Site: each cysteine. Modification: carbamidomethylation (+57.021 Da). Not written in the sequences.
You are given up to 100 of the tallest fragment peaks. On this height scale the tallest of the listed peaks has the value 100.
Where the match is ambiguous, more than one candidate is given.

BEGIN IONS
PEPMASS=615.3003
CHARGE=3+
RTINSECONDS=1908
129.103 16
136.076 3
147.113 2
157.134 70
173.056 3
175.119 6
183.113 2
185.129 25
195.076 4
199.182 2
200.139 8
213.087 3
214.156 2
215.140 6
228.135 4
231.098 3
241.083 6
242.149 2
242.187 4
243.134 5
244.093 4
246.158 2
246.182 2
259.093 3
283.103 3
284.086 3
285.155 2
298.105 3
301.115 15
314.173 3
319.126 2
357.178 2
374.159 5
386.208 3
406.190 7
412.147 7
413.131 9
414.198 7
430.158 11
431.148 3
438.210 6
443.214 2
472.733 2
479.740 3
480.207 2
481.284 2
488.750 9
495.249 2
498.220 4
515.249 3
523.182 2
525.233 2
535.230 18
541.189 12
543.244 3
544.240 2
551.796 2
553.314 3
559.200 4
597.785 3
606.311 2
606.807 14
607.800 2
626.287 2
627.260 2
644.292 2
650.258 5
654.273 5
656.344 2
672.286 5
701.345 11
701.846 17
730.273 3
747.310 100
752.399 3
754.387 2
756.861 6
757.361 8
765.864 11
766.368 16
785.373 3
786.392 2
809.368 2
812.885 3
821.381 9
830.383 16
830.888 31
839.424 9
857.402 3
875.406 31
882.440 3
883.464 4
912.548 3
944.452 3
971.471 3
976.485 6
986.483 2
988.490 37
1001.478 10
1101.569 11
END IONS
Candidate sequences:
1. ALEEGDQILKPDECAR | 0.99
PTMs: only the fixed ones | Chemical formula: C76H126N22O29S | Theoretical neutral mass: 1842.8782 Da | Mass error: +0.5 ppm | Bonds covered: 12 of 15 | Precursor neutral mass: 1842.879 Da
Peaks accounted for: 157.134: a2, 173.056: int GD, 175.119: y1, 185.129: b2, 213.087: int PD, 214.156: int QI-CO, 215.140: int LE-CO, 231.098: int EE-CO, 241.083: int EE-H2O, 242.149: int QI, 242.187: int LK, 243.134: int LE, 244.093: int DQ, 246.158: y2, 259.093: int EE, 301.115: int GDQ, 314.173: b3, 357.178: int DQI, 374.159: y6 2+, 406.190: y3, 414.198: int GDQI, 430.158: int EGDQ, 438.210: y7 2+, 443.214: b4, 535.230: y4, 606.311: y10-H2O 2+, 606.807: y10-NH3 2+, 650.258: y5, 701.345: y12 2+, 701.846: y12 2+ iso1, 747.310: y6, 756.861: y13-H2O 2+, 757.361: y13-H2O 2+ iso1, 765.864: y13 2+, 766.368: y13 2+ iso1, 821.381: y14-H2O 2+, 830.383: y14 2+, 830.888: y14 2+ iso1, 857.402: y7-H2O, 875.406: y7, 971.471: y8-NH3, 988.490: y8, 1101.569: y9

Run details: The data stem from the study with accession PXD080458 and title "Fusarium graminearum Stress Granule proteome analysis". The sample comes from Fusarium graminearum. Conditions of this sample: extract: stress granule-enriched fraction. Protease: trypsin. Data acquired on Q Exactive.